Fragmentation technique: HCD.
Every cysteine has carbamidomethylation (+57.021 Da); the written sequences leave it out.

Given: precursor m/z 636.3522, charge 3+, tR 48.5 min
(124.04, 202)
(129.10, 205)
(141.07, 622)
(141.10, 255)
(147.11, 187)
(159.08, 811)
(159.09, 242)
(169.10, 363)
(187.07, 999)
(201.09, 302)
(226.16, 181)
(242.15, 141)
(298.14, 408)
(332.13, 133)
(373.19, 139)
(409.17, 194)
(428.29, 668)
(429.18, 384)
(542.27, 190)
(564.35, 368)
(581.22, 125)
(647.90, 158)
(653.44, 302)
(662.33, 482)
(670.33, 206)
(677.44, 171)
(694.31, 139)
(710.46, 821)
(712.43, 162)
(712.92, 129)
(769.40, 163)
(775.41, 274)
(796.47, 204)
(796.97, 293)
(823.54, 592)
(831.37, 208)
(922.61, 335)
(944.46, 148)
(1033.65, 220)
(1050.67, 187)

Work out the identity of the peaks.
129.10: y1-H2O, 141.10: int. PA-CO, 147.11: y1, 159.08: a2, 169.10: int. PA, 187.07: b2, 201.09: int. AE, 226.16: int. PK, 242.15: int. IQ, 298.14: int. EPA, 332.13: int. AEM, 373.19: int. MIQ, 428.29: y4, 429.18: int. PAEM, 542.27: int. PAEMI, 647.90: y12++, 653.44: y6, 670.33: int. PAEMIQ, 710.46: y7, 712.43: y13++, 796.47: y15++, 796.97: y15++ isotope, 823.54: y8, 922.61: y9, 1033.65: y10-NH3, 1050.67: y10

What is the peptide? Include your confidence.
GEEPAEMIQVLGPKPALK [very high]

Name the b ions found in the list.
b2.

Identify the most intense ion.
The ion b2 accounts for m/z 187.07: the first 2 residues (GE), charge 1+.